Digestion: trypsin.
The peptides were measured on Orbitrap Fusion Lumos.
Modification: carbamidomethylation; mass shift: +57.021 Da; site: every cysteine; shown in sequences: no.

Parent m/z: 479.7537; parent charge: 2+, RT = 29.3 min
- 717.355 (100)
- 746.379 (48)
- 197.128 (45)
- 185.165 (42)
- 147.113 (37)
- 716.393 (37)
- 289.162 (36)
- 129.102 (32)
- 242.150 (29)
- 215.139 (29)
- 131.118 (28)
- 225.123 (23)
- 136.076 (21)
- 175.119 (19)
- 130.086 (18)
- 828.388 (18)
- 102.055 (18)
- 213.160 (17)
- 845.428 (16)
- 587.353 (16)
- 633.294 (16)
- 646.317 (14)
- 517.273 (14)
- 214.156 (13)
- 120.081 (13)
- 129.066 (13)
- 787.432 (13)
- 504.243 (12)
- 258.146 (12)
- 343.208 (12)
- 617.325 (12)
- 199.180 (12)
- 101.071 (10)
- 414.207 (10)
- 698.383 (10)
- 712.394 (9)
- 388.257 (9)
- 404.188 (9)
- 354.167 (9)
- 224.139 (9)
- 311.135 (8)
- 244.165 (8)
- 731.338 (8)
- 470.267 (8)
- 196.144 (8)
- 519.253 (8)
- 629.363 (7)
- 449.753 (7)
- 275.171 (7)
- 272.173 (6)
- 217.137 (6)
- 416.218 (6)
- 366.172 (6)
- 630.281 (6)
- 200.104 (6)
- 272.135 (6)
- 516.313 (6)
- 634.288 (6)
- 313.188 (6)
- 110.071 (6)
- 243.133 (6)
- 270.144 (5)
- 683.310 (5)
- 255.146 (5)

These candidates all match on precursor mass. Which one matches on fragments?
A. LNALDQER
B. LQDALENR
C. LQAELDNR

The answer is C. Ion matches (b and y): 2 for A, 5 for B and 8 for C.

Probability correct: 99%
Peak labels:
* 101.071 = Q immonium
* 102.055 = E immonium
* 175.119 = y1
* 214.156 = a2
* 224.139 = b2-H2O
* 225.123 = b2-NH3
* 242.150 = b2
* 272.135 = y2-NH3
* 289.162 = y2
* 313.188 = b3
* 404.188 = y3
* 414.207 = y7-H2O(2+)
* 517.273 = y4
* 646.317 = y5
* 717.355 = y6
* 828.388 = y7-NH3